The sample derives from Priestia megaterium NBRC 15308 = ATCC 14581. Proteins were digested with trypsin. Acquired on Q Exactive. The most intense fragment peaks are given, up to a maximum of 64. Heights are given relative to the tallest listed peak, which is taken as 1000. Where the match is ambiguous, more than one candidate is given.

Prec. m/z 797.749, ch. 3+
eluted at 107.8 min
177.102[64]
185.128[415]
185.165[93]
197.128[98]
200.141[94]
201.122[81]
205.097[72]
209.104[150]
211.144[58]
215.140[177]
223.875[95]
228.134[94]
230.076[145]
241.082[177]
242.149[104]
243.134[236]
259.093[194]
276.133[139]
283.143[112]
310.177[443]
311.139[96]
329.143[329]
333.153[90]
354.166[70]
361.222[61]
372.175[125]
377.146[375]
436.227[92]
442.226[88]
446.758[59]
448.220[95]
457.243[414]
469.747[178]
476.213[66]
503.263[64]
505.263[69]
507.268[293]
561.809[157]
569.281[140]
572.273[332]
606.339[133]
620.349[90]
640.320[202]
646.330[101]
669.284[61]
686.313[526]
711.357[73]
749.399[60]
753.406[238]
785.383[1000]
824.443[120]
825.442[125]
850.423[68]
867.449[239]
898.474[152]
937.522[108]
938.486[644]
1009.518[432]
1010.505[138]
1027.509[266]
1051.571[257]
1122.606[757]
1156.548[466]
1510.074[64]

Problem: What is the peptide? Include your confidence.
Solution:
  IAGFQVHALNAIEEIVNDFYK | 0.99

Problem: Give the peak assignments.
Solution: 177.102 = internal GF-CO, 185.128 = b2, 200.141 = internal QV-CO, 205.097 = internal GF, 209.104 = internal HA, 215.140 = internal IE-CO, 228.134 = internal QV, 230.076 = internal ND, 241.082 = internal EE-H2O, 242.149 = b3, 243.134 = internal IE, 259.093 = internal EE, 276.133 = internal FQ, 283.143 = internal FY-CO, 310.177 = y2, 311.139 = internal FY, 329.143 = internal VND, 333.153 = internal GFQ, 354.166 = internal IEE-H2O, 372.175 = internal IEE, 377.146 = internal NDF, 436.227 = internal QVHA, 457.243 = y3, 476.213 = internal VNDF, 561.809 = b11²⁺, 572.273 = y4, 669.284 = y5-NH3, 686.313 = y5, 753.406 = b7, 785.383 = y6, 824.443 = b8, 825.442 = b8+i, 898.474 = y7, 937.522 = b9, 1027.509 = y8, 1051.571 = b10, 1122.606 = b11, 1156.548 = y9

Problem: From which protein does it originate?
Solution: Methyl-accepting chemotaxis (MCP) signaling domain protein (BG04_807, A0A0B6AR98), residues 47 to 67.

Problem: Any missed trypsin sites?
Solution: None.